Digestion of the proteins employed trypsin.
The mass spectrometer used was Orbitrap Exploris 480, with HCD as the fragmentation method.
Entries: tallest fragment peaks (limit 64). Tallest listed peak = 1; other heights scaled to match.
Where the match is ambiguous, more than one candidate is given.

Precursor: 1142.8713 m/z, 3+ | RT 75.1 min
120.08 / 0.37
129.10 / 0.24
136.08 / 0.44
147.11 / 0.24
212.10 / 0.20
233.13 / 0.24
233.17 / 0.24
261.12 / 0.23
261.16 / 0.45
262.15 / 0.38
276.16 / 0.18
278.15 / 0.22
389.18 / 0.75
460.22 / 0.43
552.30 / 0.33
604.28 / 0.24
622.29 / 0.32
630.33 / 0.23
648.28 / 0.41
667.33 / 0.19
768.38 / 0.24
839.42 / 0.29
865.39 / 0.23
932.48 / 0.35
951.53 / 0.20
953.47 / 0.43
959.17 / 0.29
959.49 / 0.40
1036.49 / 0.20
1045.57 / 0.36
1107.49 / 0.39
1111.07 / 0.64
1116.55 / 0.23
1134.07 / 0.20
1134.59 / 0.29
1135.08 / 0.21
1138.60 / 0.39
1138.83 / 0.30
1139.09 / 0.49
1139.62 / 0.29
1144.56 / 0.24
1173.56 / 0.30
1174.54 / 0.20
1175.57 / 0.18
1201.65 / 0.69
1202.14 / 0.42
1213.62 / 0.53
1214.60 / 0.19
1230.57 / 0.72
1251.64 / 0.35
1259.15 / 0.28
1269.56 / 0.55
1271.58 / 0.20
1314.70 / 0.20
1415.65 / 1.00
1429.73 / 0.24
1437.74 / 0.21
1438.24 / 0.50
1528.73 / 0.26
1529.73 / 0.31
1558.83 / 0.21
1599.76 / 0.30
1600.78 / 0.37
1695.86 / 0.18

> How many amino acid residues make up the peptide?
It contains 31 residues.

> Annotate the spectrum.
- immonium F, 120.08
- y1-H2O+, 129.10
- immonium Y, 136.08
- y1+, 147.11
- a2+, 233.17
- b2+, 261.16
- y2+, 276.16
- PYQ internal, 389.18
- PYQA internal, 460.22
- y4+, 552.30
- b5-H2O+, 604.28
- b5+, 622.29
- PYQAVA internal, 630.33
- PSGQFM internal, 648.28
- y5+, 667.33
- y6+, 768.38
- y7+, 839.42
- y8+, 953.47
- y10+, 1173.56
- y11+, 1230.57
- b11+, 1269.56
- y13+, 1415.65
- y14+, 1528.73
- y14+ isotope, 1529.73
- y15+, 1599.76
- y15+ isotope, 1600.78

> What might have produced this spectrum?
LFMTEPSGQFMPYQAVAIGQGGYNATDYLEK
Conf.: very strong

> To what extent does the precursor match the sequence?
m/z calculated: 1142.8722. Resulting error: -0.8 ppm.

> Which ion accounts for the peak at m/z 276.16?
m/z 276.16 is y2+: the last 2 residues (EK), charge 1+.

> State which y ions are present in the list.
y1, y2, y4, y5, y6, y7, y8, y10, y11, y13, y14 and y15.

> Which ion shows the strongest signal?
The peak at m/z 1415.65 comes from y13+, that is, the last 13 residues (GQGGYNATDYLEK), charge 1+.